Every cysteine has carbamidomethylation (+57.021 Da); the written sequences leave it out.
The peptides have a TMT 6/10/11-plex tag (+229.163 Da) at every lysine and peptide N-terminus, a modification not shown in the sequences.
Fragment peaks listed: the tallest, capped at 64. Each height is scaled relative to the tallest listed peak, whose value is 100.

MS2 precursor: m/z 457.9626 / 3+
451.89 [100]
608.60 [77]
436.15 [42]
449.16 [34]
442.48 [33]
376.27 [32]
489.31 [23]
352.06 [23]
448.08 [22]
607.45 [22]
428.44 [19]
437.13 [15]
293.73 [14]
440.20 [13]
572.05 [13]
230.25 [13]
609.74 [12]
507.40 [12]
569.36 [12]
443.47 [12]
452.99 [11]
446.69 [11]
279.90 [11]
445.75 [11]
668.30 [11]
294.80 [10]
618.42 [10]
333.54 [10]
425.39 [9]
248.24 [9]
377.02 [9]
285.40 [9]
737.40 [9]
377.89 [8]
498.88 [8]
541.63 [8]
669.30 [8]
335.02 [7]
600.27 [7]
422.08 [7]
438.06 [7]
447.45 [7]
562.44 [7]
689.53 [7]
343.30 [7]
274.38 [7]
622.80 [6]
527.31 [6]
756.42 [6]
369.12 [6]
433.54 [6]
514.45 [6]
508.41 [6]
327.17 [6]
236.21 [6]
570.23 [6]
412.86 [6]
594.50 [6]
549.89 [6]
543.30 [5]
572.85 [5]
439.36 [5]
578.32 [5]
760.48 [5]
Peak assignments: y1 +K 376.27, y2 +L 489.31, y3 +E 618.42, y4 +A 689.53, b3++ +RLS 293.73, b6++ +PAE 442.48, b7++ +L 498.88, b3-NH3 569.36, precursor-H2O+++ 451.89, b3-NH3 isotope 570.23
Call: RLSPAELK (0.99)
Modified residues: only the fixed ones; Formula: C56[13C]8H112N14[15N]2O16; Calculated mass: 1370.8651 Da; Mass error: +0.6 ppm; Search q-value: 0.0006; From protein: valine--tRNA ligase (PAPYR_5117, A0ABQ8UM49); Organism: Paratrimastix pyriformis; Residues whose order the peaks leave open: R1-S3

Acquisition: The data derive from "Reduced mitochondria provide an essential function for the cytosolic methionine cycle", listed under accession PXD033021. The material is from Paratrimastix pyriformis. Recorded for this sample: material: cells; tmt channels: differential centrifugation subcellular fractions (LOPIT). Digestion enzyme: trypsin. Which instrument and fragmentation? Orbitrap Fusion and CID. Fragment m/z values are accurate only to about 0.5.